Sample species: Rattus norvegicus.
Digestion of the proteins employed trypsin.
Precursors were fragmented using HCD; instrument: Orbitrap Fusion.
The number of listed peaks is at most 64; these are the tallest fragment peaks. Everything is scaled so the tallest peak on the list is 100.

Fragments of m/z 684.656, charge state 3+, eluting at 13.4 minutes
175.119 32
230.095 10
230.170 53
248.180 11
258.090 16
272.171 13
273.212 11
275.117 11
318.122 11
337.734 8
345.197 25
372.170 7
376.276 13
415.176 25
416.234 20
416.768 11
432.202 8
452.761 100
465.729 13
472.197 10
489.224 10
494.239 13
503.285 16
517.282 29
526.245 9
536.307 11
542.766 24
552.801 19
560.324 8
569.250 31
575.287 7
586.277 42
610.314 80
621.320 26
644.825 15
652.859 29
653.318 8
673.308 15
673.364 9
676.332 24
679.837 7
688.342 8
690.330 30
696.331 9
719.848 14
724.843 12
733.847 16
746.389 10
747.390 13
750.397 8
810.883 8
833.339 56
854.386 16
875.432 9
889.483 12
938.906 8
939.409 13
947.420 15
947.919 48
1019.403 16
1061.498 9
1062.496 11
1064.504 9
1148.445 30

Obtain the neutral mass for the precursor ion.
It comes to 2050.946 Da, via (m/z − 1.00728) × 3.

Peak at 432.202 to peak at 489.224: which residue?
The two peaks differ by 57.022; this matches glycine (G), residue mass 57.021.

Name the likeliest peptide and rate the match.
[TMT6plex]-DK[TMT6plex]SDEADC[Carbamidomethyl]SPGPC[Carbamidomethyl]R (confident, 99%)

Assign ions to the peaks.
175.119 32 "y1"
230.095 10 "int PC[Carbamidomethyl]-CO"
230.170 53 "whole tag"
248.180 11 "n/a"
258.090 16 "int PC[Carbamidomethyl]"
272.171 13 "n/a"
273.212 11 "n/a"
275.117 11 "n/a"
318.122 11 "y2-NH3"
337.734 8 "n/a"
345.197 25 "b1"
372.170 7 "n/a"
376.276 13 "n/a"
415.176 25 "y3-NH3"
416.234 20 "n/a"
416.768 11 "n/a"
432.202 8 "y3"
452.761 100 "b4^2"
465.729 13 "n/a"
472.197 10 "y4-NH3"
489.224 10 "y4"
494.239 13 "n/a"
503.285 16 "n/a"
517.282 29 "b5^2"
526.245 9 "n/a"
536.307 11 "n/a"
542.766 24 "n/a"
552.801 19 "b6^2"
560.324 8 "int K[TMT6plex]SD"
569.250 31 "y5-NH3"
575.287 7 "n/a"
586.277 42 "y5"
610.314 80 "b7^2"
621.320 26 "n/a"
644.825 15 "n/a"
652.859 29 "n/a"
653.318 8 "n/a"
673.308 15 "y6"
673.364 9 "n/a"
676.332 24 "n/a"
679.837 7 "n/a"
688.342 8 "n/a"
690.330 30 "b8^2"
696.331 9 "n/a"
719.848 14 "n/a"
724.843 12 "b9-H2O^2"
733.847 16 "b9^2"
746.389 10 "n/a"
747.390 13 "n/a"
750.397 8 "n/a"
810.883 8 "b11^2"
833.339 56 "y7"
854.386 16 "y13^2"
875.432 9 "n/a"
889.483 12 "n/a"
938.906 8 "n/a"
939.409 13 "n/a"
947.420 15 "n/a"
947.919 48 "n/a"
1019.403 16 "y9"
1061.498 9 "n/a"
1062.496 11 "n/a"
1064.504 9 "n/a"
1148.445 30 "y10"

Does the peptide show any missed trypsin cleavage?
Missed sites: 1, after K2.

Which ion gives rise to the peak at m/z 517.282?
m/z: 517.282 | Ion: b5^2 | Description: the first 5 residues (DKSDE), charge 2+